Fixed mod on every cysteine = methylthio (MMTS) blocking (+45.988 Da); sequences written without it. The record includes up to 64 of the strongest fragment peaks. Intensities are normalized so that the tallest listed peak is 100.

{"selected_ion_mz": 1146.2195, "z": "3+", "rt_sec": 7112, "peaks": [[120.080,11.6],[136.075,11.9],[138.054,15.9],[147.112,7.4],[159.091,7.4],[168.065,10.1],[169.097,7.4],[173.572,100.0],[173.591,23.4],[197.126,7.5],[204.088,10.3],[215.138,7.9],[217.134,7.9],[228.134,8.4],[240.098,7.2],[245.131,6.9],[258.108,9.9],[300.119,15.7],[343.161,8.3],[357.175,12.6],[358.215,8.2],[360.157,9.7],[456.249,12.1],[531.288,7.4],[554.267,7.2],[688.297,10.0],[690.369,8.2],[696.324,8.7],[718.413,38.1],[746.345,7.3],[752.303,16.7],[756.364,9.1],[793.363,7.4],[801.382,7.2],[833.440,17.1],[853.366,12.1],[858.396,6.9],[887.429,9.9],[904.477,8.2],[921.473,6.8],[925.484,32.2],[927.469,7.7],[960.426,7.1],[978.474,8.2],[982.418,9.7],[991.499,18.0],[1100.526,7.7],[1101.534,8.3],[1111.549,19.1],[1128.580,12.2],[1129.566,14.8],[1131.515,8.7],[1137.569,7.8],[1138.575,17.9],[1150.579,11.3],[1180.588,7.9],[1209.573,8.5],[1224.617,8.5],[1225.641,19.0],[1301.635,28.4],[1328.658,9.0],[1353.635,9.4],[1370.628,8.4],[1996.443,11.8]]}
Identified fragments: 147.11 y1 +K, 718.41 y6, 833.44 y7 +D, 904.48 y8 +A, 991.50 y9 +S, 1138.58 y10 +F, 1301.64 y11 +Y, 258.11 b2 +EQ, 853.37 b8, 982.42 b9 +E, 240.10 b2-H2O, 300.12 internal-PSD, 357.18 internal-EQV, 360.16 internal-DPF, 120.08 Imm-F, 136.08 Imm-Y
Peptide: EQPSDPQAEQELINSIEQVYFSADPFDIVK
Match confidence: 0.90
PTMs: none | Molecular formula: C153H230N36O54 | Precursor error: +0.2 ppm | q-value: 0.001 | Protein: Syndetin (Vps50, Q8CI71) | Position in protein: 42-71 | Order not shown by the fragments: E1-Q2, P3-A8, Q10-V19, P25-V29

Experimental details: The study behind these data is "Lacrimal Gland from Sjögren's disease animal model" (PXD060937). Organism: Mus musculus. Sample conditions: material: lacrimal gland; strain: BALB/c; health: healthy control; time: 38 weeks of age; extract: urea lysate, S-Trap tryptic digest. The sample was digested using trypsin. Mass spectrometer Orbitrap Fusion ETD, fragmentation HCD.